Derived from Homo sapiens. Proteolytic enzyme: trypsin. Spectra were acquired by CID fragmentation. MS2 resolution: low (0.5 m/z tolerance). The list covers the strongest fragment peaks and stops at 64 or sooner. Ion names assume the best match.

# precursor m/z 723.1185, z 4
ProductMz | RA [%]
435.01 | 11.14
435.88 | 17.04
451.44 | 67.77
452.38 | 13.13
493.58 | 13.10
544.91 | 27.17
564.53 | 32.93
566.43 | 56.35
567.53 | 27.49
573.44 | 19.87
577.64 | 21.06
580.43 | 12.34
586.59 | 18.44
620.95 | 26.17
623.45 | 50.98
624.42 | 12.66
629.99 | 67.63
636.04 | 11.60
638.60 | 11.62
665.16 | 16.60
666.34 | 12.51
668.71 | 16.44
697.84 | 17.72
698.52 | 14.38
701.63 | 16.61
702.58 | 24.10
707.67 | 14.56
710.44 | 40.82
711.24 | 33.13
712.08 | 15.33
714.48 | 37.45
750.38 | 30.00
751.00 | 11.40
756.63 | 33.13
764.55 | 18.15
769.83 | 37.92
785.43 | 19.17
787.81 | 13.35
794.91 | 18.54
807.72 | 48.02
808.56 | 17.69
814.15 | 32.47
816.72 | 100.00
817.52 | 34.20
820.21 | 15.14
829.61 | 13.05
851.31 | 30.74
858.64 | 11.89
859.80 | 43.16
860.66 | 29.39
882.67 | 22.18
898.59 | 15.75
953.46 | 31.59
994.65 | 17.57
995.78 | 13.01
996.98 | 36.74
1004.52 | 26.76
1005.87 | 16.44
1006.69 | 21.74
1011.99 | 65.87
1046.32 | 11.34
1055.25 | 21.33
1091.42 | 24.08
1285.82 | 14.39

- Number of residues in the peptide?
  The peptide has 25 residues.

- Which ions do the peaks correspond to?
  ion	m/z
y13 2+	816.72
y1	451.44
b12 2+	629.99
b19 2+	1011.99
y2	566.43
y3	623.45
y14 2+	859.80
y4	710.44
b7	714.48
y16 2+	996.98
b22 3+	756.63
b24 3+	814.15
y15 2+	953.46
y2 13C	567.53
b12-H2O 2+	620.95
b20 2+	1055.25
b8	785.43
b11 2+	586.59
b9 or b17 2+	898.59
y1 13C	452.38
b10 2+	493.58
y3 13C	624.42
y15 3+	636.04
y6 2+	435.01

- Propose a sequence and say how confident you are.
  AHDGGIYAISWSPDSTHLLSASGDK[+304.2071], very high, 99%

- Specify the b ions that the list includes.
  b7, b8, b10, b11, b12, b19, b20, b22 and b24.

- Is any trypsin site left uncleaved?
  The peptide contains none.

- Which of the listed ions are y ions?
  y1, y2, y3, y4, y6, y13, y14, y15 and y16.